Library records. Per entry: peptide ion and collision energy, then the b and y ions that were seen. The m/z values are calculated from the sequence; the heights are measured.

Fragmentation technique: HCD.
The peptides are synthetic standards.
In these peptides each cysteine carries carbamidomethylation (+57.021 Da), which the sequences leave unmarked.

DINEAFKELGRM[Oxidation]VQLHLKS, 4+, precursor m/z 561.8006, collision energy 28
106.050 / 1 [y1]
229.118 / 10 [b2]
234.145 / 3 [y2]
242.648 / 1 [y4++]
343.161 / 2 [b3]
347.229 / 1 [y3]
433.252 / 1 [y11+++]
472.204 / 1 [b4]
476.266 / 1 [y12+++]
484.288 / 2 [y4]
518.964 / 2 [y13+++]
567.987 / 3 [y14+++]
591.666 / 8 [y15+++]
592.832 / 3 [y10++]
597.372 / 1 [y5]
633.324 / 1 [b16+++]
634.680 / 9 [y16+++]
649.374 / 2 [y11++]
671.019 / 1 [b17+++]
672.695 / 100 [y17+++]
710.389 / 2 [y18+++]
713.717 / 6 [b18+++]
713.895 / 3 [y12++]
777.943 / 1 [y13++]
824.412 / 1 [b14++]
851.477 / 2 [y14++]
880.954 / 1 [b15++]
886.996 / 2 [y15++]
947.447 / 1 [b8]

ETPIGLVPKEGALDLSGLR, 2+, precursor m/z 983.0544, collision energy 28
175.119 / 2 [y1]
231.098 / 1 [b2]
328.150 / 2 [b3]
345.224 / 1 [y3]
432.257 / 1 [y4]
441.234 / 2 [b4]
498.256 / 6 [b5]
545.341 / 14 [y5]
611.340 / 20 [b6]
628.354 / 10 [y12++]
660.367 / 2 [y6]
677.888 / 5 [y13++]
710.408 / 31 [b7]
734.430 / 2 [y14++]
762.941 / 12 [y15++]
773.452 / 1 [y7]
868.009 / 64 [y17++]
901.510 / 7 [y9]
918.533 / 8 [y18++]
1030.553 / 5 [y10]
1064.599 / 2 [b10]
1158.648 / 2 [y11]
1255.700 / 100 [y12]
1354.769 / 12 [y13]
1420.768 / 3 [b14]
1467.853 / 3 [y14]
1524.874 / 6 [y15]

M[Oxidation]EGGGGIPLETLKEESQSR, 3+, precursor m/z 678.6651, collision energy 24
175.119 / 1 [y1]
262.151 / 1 [y2]
277.085 / 32 [b2]
334.107 / 8 [b3]
390.210 / 1 [y3]
391.128 / 4 [b4]
432.215 / 1 [y7++]
448.150 / 1 [b5]
477.242 / 2 [y4]
505.171 / 1 [b6]
539.280 / 3 [y9++]
603.802 / 2 [y10++]
606.284 / 3 [y5]
618.255 / 6 [b7]
660.344 / 1 [y11++]
708.870 / 67 [y12++]
714.856 / 1 [b14++]
735.327 / 6 [y6]
765.412 / 4 [y13++]
793.923 / 9 [y14++]
822.434 / 14 [y15++]
828.392 / 1 [b9]
850.944 / 27 [y16++]
863.422 / 4 [y7]
879.455 / 100 [y17++]
930.438 / 1 [b18++]
943.976 / 13 [y18++]
957.435 / 1 [b10]
976.506 / 1 [y8]
1058.482 / 1 [b11]
1077.553 / 2 [y9]
1171.566 / 1 [b12]
1206.596 / 1 [y10]
1416.733 / 3 [y12]